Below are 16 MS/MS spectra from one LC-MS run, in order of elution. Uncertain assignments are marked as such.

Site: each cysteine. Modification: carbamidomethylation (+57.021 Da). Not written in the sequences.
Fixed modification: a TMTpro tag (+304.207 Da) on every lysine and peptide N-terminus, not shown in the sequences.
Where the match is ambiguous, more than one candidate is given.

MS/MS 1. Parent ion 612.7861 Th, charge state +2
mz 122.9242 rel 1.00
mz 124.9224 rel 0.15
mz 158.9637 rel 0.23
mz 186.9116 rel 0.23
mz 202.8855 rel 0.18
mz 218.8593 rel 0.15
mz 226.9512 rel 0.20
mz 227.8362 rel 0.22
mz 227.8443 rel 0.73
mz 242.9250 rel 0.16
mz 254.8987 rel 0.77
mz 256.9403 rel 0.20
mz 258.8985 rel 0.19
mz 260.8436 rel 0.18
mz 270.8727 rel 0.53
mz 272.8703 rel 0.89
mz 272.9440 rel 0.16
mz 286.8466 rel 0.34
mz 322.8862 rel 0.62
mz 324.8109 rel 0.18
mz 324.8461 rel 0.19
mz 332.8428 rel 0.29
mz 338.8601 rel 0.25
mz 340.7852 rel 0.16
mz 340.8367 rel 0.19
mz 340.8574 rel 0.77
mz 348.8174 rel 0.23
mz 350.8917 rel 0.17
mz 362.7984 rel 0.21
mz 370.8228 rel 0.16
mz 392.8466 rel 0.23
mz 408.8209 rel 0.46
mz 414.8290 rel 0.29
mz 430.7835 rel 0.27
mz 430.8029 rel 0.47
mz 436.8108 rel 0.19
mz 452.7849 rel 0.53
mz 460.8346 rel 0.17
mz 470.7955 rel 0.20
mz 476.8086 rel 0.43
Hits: no reliable match

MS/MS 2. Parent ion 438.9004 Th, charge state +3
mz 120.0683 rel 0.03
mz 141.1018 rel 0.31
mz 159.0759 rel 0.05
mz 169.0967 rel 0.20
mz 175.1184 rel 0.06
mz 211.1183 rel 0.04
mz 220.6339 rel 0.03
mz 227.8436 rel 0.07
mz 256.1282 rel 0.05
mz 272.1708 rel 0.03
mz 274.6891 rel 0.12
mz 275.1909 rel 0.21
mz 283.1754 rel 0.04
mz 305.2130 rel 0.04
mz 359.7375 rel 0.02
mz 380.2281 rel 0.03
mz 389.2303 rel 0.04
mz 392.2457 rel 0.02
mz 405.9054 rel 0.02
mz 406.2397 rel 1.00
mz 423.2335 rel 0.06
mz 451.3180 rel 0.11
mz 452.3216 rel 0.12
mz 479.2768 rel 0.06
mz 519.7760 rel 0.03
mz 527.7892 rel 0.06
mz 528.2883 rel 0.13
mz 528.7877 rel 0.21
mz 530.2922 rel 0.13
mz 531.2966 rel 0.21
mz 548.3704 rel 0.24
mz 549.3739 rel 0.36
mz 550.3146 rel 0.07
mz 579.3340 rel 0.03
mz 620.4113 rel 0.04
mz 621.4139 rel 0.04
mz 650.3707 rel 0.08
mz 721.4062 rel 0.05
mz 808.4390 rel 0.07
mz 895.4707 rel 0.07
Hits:
1. SSAARPVS(ph)R (0.50)
What each peak is: 406.2397 is parent-H3PO4+++, 550.3146 is b3, 175.1184 is y1, 479.2768 is b2, 305.2130 is tag ion, 389.2303 is b5++, 380.2281 is b5-H2O++, 220.6339 is y4-H3PO4++, 392.2457 is b1

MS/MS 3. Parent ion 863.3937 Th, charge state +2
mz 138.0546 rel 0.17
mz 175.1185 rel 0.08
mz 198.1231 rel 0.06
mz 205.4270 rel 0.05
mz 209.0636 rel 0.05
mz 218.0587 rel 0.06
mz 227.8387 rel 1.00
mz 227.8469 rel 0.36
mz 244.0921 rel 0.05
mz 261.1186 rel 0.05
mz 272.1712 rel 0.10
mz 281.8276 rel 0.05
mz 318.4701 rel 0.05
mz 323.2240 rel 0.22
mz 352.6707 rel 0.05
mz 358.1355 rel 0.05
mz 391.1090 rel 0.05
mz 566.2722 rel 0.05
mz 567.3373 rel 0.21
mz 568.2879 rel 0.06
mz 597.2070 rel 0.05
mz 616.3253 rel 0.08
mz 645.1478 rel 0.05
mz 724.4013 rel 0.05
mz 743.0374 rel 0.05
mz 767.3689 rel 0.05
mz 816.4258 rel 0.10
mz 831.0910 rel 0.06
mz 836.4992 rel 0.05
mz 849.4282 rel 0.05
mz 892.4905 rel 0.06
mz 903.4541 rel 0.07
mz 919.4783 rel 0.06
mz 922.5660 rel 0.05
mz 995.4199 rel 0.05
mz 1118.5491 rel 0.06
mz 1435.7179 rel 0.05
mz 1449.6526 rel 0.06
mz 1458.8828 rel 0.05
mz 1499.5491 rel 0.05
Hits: unidentified

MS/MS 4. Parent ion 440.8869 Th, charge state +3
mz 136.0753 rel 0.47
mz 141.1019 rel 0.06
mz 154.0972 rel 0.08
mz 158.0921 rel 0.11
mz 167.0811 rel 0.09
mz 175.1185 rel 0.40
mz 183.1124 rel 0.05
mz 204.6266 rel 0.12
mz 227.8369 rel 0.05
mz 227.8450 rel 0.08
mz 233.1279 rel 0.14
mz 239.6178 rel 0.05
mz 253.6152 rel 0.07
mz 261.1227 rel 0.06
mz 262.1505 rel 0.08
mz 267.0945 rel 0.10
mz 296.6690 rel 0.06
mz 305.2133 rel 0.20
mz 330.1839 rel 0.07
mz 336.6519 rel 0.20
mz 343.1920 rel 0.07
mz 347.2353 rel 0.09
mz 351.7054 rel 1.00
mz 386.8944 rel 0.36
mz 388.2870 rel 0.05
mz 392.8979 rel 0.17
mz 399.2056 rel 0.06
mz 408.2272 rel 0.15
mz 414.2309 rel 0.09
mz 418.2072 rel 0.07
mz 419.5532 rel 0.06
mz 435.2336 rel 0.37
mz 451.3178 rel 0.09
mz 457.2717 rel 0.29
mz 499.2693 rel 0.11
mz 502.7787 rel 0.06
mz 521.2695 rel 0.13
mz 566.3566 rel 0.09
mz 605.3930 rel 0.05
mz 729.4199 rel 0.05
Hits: no reliable match

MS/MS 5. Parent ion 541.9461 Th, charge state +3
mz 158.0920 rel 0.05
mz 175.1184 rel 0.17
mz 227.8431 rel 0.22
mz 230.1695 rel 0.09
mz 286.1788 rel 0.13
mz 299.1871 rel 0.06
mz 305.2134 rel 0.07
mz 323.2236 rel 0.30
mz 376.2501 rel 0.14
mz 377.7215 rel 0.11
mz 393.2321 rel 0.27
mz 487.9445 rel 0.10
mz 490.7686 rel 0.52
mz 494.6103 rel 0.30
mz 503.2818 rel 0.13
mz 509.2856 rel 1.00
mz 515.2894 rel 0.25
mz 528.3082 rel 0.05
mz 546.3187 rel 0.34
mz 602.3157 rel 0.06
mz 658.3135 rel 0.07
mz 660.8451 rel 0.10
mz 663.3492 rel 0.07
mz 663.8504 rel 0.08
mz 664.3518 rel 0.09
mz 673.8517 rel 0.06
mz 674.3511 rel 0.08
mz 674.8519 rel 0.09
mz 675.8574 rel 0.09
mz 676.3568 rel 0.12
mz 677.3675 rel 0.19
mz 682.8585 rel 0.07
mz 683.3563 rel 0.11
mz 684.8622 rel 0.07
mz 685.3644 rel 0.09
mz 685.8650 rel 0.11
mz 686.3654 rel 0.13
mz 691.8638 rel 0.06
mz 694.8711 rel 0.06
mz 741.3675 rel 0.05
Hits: none found

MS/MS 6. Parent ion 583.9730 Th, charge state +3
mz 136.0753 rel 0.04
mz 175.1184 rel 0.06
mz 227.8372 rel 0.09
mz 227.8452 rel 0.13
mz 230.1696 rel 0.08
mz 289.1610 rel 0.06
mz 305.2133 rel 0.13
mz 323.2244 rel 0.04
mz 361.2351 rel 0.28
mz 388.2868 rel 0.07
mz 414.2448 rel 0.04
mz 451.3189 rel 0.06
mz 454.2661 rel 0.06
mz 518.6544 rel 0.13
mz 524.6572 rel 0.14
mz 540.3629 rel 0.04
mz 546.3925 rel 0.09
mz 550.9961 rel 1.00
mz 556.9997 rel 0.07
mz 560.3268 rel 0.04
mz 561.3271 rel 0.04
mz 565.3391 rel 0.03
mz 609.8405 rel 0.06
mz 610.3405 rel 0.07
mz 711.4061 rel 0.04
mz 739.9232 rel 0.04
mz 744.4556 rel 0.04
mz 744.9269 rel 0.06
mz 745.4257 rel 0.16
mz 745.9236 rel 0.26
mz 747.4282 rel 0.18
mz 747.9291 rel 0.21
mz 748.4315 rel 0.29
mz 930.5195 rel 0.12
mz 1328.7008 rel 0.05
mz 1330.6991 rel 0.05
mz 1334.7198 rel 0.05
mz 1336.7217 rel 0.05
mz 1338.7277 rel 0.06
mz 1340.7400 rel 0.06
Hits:
1. S(ph)RS(ph)PGRPPK (0.25)
What each peak is: 305.2133 is tag ion, 451.3189 is y1

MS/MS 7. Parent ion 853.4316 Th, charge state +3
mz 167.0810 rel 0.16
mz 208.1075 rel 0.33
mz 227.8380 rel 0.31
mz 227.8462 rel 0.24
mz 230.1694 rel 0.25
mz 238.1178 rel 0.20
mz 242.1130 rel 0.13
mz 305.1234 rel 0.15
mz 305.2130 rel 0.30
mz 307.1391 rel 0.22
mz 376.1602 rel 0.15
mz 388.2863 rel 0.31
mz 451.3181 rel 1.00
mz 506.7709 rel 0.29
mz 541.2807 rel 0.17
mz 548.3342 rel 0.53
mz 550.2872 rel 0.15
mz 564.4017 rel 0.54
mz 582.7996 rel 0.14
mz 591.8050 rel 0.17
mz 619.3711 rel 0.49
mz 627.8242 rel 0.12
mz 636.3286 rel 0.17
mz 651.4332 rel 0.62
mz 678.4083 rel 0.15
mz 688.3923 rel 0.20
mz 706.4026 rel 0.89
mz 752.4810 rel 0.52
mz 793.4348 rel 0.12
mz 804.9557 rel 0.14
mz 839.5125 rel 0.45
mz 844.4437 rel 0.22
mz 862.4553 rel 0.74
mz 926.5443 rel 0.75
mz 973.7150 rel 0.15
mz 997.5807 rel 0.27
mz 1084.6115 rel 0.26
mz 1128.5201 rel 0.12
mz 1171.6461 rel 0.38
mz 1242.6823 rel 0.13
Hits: not identified

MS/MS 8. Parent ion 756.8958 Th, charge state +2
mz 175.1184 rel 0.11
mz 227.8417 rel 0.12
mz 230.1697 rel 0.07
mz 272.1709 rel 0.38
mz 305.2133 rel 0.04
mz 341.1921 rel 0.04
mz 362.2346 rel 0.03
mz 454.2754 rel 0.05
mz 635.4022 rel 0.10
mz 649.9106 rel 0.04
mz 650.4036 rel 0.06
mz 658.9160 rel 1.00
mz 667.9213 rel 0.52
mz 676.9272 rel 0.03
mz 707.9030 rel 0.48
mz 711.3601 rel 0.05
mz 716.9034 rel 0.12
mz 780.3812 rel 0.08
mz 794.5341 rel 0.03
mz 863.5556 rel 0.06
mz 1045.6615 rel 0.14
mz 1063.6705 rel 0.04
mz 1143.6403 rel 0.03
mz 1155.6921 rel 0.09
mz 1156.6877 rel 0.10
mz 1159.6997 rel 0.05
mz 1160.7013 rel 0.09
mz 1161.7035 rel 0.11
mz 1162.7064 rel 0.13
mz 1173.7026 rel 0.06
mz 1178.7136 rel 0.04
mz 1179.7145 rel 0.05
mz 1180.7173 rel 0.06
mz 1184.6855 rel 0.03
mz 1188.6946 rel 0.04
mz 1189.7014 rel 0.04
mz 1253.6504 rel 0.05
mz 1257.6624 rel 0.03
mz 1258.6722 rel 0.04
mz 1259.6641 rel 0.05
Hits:
1. GKS(ph)LS(ph)PR (0.95)
Elemental formula: C47[13C]14H109N13[15N]4O22P2
Matched intensity: 27%
What each peak is: 707.9030 is parent-H3PO4++, 272.1709 is y2, 175.1184 is y1, 863.5556 is b3-H3PO4, 454.2754 is y4-H3PO4, 305.2133 is tag ion, 341.1921 is y3-H3PO4, 362.2346 is b1, 794.5341 is b2, 1143.6403 is b5-H3PO4

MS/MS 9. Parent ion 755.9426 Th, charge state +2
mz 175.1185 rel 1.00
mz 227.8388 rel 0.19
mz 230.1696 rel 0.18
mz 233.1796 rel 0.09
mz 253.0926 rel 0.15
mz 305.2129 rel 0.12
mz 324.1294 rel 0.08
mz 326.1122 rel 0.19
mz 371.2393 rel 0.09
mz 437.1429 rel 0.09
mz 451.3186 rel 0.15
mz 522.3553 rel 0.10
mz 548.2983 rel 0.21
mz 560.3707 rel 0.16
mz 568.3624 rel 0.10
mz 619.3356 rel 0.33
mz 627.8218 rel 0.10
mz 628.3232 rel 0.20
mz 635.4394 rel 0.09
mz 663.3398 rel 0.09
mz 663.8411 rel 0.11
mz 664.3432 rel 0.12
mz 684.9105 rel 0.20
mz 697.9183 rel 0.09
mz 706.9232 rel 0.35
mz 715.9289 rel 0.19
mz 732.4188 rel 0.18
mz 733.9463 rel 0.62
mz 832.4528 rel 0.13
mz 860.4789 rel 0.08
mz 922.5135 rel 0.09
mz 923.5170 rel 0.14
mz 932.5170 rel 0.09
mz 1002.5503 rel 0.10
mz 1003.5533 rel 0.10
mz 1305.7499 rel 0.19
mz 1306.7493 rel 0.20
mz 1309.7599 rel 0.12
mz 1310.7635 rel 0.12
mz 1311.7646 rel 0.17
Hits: none found

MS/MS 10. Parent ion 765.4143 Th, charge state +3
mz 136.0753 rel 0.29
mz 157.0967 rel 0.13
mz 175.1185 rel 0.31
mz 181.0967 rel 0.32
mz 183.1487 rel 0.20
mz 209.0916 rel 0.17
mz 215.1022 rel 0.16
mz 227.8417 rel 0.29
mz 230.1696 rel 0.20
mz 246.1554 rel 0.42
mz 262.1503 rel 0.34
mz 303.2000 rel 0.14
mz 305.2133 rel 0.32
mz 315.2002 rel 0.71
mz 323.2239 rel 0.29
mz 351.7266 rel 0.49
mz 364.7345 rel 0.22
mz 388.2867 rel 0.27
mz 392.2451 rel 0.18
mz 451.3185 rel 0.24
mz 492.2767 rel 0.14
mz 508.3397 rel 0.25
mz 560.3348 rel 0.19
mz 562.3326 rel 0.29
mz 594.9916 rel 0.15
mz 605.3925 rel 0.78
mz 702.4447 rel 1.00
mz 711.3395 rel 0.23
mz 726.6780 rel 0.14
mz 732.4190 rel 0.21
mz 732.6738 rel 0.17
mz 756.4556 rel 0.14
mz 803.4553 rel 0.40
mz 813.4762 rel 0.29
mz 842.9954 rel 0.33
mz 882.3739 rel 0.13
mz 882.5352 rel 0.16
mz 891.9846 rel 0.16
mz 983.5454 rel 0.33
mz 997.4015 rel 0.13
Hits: no peptide assigned

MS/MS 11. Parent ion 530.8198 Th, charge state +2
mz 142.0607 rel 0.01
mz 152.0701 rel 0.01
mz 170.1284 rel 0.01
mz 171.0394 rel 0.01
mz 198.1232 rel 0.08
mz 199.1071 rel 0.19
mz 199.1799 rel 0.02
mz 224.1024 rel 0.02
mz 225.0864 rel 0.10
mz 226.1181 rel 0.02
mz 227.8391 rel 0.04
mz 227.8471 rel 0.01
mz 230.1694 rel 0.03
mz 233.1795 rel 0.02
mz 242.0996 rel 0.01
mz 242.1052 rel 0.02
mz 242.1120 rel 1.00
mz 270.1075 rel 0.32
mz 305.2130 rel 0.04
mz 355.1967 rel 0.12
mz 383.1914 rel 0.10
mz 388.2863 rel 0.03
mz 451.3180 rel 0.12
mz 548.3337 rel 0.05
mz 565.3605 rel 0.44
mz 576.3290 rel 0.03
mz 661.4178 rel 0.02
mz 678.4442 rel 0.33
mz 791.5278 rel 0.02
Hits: none found

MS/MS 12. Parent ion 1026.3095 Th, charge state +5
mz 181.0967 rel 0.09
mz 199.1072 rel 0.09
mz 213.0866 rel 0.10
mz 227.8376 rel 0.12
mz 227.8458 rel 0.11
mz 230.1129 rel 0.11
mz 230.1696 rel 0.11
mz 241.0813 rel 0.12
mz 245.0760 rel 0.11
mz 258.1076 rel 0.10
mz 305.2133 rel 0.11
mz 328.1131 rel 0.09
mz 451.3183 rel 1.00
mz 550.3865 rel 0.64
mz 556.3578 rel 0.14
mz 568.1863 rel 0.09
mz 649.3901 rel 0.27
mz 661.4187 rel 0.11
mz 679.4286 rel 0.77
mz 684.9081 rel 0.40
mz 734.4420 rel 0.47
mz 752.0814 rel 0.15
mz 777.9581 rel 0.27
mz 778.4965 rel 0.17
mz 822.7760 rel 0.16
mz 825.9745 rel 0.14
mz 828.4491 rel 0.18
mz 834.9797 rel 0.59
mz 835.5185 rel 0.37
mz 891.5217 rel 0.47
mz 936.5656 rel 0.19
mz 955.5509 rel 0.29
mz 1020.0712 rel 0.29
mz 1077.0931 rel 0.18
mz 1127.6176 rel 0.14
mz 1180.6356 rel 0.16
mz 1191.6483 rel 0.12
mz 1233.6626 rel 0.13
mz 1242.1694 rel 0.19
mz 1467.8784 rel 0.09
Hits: unidentified

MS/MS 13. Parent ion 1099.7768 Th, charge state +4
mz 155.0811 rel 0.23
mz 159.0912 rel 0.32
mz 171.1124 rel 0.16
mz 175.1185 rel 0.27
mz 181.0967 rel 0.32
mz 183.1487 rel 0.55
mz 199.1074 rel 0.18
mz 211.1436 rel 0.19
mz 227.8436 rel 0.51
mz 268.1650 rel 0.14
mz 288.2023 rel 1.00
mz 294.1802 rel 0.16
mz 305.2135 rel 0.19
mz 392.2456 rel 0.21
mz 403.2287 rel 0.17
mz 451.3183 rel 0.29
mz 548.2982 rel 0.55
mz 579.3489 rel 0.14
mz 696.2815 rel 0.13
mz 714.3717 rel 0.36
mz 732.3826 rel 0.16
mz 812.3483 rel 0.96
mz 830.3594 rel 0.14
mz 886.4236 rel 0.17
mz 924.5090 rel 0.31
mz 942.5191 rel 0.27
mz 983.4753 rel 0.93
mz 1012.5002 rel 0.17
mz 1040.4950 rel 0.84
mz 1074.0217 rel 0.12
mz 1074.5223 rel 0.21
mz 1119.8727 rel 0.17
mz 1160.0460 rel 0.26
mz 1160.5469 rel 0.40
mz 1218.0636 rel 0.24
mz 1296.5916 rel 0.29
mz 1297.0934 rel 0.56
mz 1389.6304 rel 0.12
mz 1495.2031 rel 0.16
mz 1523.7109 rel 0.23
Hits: no confident match

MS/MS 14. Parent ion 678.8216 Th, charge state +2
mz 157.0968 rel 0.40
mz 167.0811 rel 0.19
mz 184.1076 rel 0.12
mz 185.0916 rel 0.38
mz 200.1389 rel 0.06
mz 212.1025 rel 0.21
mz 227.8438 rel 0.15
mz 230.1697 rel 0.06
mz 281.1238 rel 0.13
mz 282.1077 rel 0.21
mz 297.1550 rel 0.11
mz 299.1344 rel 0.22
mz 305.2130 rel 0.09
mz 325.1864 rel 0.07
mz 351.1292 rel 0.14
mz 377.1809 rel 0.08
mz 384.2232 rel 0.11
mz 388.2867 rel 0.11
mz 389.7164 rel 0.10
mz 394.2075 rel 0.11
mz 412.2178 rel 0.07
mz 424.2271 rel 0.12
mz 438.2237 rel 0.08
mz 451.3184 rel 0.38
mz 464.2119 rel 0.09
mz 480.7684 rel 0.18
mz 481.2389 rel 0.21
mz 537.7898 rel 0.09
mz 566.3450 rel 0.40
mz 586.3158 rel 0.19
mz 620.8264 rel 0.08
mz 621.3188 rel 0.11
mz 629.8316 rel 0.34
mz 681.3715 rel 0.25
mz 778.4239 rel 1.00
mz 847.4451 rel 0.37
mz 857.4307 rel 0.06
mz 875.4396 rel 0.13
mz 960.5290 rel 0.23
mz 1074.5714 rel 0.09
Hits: no peptide assigned

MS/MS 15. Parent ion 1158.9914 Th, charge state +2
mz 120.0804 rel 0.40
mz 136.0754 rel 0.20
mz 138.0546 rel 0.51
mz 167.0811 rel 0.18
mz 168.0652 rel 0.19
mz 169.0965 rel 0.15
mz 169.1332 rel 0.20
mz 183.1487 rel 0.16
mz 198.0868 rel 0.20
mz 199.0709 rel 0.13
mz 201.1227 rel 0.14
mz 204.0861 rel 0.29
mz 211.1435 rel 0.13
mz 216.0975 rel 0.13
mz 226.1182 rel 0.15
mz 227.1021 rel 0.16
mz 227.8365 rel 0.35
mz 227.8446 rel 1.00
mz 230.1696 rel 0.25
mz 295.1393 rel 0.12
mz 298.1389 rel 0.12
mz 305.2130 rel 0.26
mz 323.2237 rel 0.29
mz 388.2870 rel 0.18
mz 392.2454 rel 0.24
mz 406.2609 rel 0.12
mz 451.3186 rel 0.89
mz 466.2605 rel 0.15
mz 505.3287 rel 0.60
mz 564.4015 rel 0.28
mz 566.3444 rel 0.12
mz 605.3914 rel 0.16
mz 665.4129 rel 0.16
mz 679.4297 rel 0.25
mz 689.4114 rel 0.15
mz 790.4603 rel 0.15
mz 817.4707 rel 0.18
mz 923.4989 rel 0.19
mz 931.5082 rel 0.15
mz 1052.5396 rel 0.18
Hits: no confident match

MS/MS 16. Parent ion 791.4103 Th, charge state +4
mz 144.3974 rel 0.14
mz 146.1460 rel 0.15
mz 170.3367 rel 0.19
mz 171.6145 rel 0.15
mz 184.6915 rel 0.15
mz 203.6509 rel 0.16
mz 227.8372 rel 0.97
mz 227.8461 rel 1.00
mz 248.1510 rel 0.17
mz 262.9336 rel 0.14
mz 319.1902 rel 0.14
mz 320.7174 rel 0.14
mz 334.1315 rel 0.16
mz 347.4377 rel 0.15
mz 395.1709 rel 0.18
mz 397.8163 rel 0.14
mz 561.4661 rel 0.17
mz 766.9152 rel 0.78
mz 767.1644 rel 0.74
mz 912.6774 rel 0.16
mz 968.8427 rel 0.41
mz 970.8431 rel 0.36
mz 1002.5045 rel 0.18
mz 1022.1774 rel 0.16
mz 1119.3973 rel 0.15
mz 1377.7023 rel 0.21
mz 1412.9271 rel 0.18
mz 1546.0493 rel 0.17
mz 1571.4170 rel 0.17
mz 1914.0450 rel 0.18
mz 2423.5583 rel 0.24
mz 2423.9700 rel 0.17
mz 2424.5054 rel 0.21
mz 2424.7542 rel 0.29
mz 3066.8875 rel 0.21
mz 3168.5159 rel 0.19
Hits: no confident match

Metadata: Source organism: Homo sapiens. Peptides were produced with trypsin as the protease. Fragmentation was carried out by HCD.